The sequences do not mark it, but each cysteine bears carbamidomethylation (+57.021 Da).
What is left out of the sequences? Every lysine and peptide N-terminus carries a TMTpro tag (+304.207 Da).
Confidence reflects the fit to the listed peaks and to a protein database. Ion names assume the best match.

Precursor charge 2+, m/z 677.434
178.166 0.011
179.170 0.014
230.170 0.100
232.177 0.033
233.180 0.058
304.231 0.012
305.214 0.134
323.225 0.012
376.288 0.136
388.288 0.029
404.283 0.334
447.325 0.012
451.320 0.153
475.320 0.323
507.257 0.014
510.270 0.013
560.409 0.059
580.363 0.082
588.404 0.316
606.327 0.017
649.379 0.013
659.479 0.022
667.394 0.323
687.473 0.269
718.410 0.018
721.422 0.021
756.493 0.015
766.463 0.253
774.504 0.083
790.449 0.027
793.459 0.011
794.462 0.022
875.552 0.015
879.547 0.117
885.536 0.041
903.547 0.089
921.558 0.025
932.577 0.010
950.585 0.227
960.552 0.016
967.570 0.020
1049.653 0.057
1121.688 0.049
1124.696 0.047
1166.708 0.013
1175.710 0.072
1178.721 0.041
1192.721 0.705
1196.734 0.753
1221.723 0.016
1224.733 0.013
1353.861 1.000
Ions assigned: 451.320 y1 +K, 580.363 y2 +E, 667.394 y3 +S, 766.463 y4 +V, 879.547 y5 +I, 950.585 y6 +A, 404.283 b1 +V, 475.320 b2 +A, 588.404 b3 +I, 687.473 b4 +V, 774.504 b5 +S, 903.547 b6 +E, 649.379 y3-H2O, 932.577 y6-H2O, 756.493 b5-H2O, 885.536 b6-H2O, 376.288 a1, 447.325 a2, 560.409 a3, 659.479 a4, 875.552 a6, 1353.861 precursor, 305.214 tag ion
Likeliest peptide: VAIVSEK
Estimated probability: 0.99
Share of listed intensity explained: 64%; Bond coverage: 6 of 6

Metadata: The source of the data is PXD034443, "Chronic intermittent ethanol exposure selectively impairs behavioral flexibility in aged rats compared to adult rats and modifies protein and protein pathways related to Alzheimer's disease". The sample derives from Rattus norvegicus. The sample: material: hippocampus; time: aged (70 weeks old at start); tmt mix: ethanol gavage and water gavage rats; fraction: 9. Cleaved with trypsin. Instrument | Q Exactive HF.